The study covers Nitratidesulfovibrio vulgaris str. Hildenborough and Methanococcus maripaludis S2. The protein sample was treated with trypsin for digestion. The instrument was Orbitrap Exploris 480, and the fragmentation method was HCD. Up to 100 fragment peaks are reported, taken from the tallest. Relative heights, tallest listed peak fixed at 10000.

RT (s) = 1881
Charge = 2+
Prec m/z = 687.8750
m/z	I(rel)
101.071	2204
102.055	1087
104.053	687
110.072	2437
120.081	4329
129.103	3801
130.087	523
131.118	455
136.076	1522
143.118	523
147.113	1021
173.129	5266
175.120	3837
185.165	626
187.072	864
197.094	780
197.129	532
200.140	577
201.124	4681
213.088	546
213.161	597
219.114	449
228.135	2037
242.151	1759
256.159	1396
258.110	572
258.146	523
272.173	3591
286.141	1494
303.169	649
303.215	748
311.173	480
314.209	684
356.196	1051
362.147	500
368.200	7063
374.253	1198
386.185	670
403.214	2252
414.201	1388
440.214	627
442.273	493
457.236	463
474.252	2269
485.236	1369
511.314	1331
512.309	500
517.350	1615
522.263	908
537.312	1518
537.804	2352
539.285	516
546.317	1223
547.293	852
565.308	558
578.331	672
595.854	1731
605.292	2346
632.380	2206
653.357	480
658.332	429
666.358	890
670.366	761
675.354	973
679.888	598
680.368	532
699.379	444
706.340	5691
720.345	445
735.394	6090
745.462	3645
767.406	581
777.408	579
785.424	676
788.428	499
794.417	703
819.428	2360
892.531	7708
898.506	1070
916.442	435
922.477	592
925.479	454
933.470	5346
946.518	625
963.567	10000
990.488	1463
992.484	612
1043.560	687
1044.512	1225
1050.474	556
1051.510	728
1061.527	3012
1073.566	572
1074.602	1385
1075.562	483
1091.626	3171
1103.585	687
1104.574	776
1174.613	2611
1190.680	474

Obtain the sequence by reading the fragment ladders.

For precursor m/z 687.8750 and charge 2+: neutral mass 1373.735 Da.

y-ion ladder, read starting at the C-terminus, from H2O plus a proton (19.018):
y1 175.120: +156.102 = R
y3 403.214: +228.094 = tentatively D + L/I, or E + V, or M + P, or N + N, order unknown
y4 474.252: +71.038 = A
y5 605.292: +131.040 = M
y6 706.340: +101.048 = T
y7 819.428: +113.088 = L/I
y8 933.470: +114.042 = N
y9 1061.527: +128.057 = Q
y10 1174.613: +113.086 = L/I
Step from the final y ion to the whole peptide (MH+): 200.13 = tentatively L/I + S, or T + V, order unknown

Reading the b ions from the N-terminus, with a proton (1.007) as the start:
b2 201.124: +200.117 = tentatively L/I + S, or T + V, order unknown
b3 314.209: +113.085 = L/I

So far the sequence reads [200.117 Da]LQNLTMA[228.094 Da]R, with masses in place of the unread parts. Leu and Ile weigh the same, so both are written L.

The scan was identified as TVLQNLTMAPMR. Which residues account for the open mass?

TV weighs 200.116, for the gap of 200.117.
PM weighs 228.093, for the gap of 228.094.
Total: 1373.716 Da calculated, 1373.735 Da from the precursor.

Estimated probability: 90%
Identified fragments:
| m/z | ion |
|---|---|
| 101.071 | immonium Q |
| 104.053 | immonium M |
| 173.129 | a2 |
| 175.120 | y1 |
| 201.124 | b2 |
| 314.209 | b3 |
| 356.196 | int. LQN |
| 386.185 | y3-NH3 |
| 403.214 | y3 |
| 474.252 | y4 |
| 522.263 | y9-H2O(2+) |
| 539.285 | b5-NH3 |
| 605.292 | y5 |
| 706.340 | y6 |
| 819.428 | y7 |
| 916.442 | y8-NH3 |
| 933.470 | y8 |
| 1061.527 | y9 |
| 1174.613 | y10 |